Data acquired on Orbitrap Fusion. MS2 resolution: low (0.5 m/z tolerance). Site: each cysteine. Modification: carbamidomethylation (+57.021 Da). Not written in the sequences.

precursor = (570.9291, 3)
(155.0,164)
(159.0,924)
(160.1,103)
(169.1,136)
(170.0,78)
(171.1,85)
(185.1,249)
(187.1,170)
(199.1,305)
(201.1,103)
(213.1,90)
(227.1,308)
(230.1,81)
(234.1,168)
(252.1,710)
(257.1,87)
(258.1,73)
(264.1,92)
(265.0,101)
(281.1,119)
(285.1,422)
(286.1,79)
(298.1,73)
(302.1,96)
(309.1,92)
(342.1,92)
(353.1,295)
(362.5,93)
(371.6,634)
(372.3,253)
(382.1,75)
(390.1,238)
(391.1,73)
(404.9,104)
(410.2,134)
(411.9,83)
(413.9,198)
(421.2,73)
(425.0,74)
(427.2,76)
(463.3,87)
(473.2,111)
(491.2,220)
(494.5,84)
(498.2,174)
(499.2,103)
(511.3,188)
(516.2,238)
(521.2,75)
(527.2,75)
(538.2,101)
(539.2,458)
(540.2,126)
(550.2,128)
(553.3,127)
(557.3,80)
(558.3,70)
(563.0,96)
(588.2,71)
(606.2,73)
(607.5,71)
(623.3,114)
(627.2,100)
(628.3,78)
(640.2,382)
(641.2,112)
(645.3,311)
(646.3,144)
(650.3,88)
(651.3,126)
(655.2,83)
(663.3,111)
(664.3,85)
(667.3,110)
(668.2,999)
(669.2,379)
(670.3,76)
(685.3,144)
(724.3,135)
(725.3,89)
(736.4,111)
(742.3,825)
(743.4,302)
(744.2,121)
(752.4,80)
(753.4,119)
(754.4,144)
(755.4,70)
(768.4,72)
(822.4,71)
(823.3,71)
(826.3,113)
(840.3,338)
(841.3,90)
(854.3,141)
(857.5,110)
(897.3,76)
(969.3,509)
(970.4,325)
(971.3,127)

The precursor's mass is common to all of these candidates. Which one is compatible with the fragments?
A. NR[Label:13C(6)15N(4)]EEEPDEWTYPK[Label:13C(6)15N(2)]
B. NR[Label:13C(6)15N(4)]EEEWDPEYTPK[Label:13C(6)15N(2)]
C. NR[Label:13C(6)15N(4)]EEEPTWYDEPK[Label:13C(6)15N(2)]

Chosen: B (NR[Label:13C(6)15N(4)]EEEWDPEYTPK[Label:13C(6)15N(2)]). Matched fragment ions of the b and y series: 9 for A, 16 for B and 8 for C.

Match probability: 0.99
Assigned peaks:
mz,ion
155.0,y1
159.0,imm W
234.1,y2-H2O
252.1,y2
264.1,b2-NH3
281.1,b2
353.1,y3
371.6,y6²⁺
382.1,a3
410.2,b3
498.2,y4-H2O
516.2,y4
521.2,b4-H2O
539.2,b4
540.2,b4+i
627.2,y5-H2O
645.3,y5
646.3,y5+i
651.3,y10²⁺ or b5-NH3
668.2,b5
669.2,b5+i
742.3,y6
743.4,y6+i
854.3,b6
857.5,y7
969.3,b7
970.4,b7+i